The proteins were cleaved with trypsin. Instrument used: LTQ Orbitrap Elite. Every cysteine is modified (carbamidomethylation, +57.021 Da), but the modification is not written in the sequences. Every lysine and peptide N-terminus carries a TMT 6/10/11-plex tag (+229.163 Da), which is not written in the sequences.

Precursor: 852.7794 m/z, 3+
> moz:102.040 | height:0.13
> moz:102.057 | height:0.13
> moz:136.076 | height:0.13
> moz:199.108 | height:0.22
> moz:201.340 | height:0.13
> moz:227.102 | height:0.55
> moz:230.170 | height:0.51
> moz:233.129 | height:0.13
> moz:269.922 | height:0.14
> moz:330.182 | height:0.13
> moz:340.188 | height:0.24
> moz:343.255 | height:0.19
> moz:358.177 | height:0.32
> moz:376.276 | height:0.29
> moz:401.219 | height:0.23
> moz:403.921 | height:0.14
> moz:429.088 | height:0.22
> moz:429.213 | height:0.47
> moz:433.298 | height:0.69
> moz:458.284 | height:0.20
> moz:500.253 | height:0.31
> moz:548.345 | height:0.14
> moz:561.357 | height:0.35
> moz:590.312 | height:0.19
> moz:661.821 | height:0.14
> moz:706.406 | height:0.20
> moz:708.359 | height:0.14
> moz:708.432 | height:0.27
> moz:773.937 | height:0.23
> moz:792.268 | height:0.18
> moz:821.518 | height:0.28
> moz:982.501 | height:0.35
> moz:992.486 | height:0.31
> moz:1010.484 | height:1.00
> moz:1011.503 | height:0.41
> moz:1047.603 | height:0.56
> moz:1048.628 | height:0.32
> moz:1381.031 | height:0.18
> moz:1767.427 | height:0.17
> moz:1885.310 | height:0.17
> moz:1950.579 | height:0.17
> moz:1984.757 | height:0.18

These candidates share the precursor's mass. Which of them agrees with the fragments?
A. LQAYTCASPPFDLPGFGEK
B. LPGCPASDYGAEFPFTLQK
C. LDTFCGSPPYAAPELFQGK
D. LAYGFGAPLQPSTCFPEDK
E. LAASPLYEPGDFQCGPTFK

LDTFCGSPPYAAPELFQGK, option C. b and y ions matched: 2 for A, 2 for B, 11 for C, 2 for D and 2 for E.

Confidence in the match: near certain, 99%
Ions assigned: 376.276 [y1] | 433.298 [y2] | 561.357 [y3] | 708.432 [y4] | 821.518 [y5] | 1047.603 [y7] | 773.937 [y12^2+] | 343.255 [b1] | 458.284 [b2] | 706.406 [b4] | 1010.484 [b7] | 992.486 [b7-18] | 199.108 [int PE-28] | 227.102 [int PE] | 340.188 [int PEL] | 358.177 [int PPY] | 429.213 [int PPYA] | 500.253 [int PPYAA] | 136.076 [immonium Y] | 230.170 [tag ion]